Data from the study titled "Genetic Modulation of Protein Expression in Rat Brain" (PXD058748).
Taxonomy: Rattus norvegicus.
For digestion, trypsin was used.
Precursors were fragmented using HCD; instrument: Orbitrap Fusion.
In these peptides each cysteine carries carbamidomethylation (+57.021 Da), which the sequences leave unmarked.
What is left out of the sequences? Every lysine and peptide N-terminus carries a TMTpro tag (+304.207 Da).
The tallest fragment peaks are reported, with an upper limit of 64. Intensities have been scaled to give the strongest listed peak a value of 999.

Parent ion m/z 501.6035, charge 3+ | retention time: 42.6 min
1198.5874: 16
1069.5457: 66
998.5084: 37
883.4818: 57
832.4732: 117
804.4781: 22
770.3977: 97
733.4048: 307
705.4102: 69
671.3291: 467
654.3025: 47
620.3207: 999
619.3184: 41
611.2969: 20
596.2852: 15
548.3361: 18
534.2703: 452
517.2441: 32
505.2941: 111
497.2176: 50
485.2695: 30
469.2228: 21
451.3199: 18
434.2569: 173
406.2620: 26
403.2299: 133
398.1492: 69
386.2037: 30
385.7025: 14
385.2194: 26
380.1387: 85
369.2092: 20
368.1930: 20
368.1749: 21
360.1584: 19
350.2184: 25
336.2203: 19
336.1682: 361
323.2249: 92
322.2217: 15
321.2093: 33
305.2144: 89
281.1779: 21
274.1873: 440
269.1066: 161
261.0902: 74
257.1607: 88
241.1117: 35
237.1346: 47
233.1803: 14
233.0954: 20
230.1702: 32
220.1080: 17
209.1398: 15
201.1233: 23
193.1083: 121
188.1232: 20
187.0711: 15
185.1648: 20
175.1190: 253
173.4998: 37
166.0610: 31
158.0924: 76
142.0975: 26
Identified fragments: 175.12 y1 +R | 274.19 y2 +V | 403.23 y3 +E | 534.27 y4 +M | 671.33 y5 +H | 336.17 y5(2+) | 770.40 y6 +V | 385.70 y6(2+) | 883.48 y7 +L | 998.51 y8 +D | 1069.55 y9 +A | 434.26 b1 +E | 505.29 b2 +A | 620.32 b3 +D | 733.40 b4 +L | 832.47 b5 +V | 485.27 b6(2+) +H | 158.09 y1-NH3 | 257.16 y2-NH3 | 385.22 y3-H2O | 386.20 y3-NH3 | 517.24 y4-NH3 | 654.30 y5-NH3 | 406.26 a1 | 705.41 a4 | 804.48 a5 | 187.07 int. AD | 209.14 int. VH-CO | 233.10 int. ME-CO | 237.13 int. VH | 241.11 int. HM-CO | 261.09 int. ME | 269.11 int. HM | 350.22 int. LVH | 360.16 int. MEV | 368.17 int. VHM | 380.14 int. HME-H2O | 398.15 int. HME | 497.22 int. VHME | 305.21 whole tag
Top hit: EADLVHMEVR, 99%
Formula: C58[13C]7H108N16[15N]2O20S; Theoretical neutral mass: 1501.7884 Da; Matched intensity: 88%; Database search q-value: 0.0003; Stretches of unproven order: none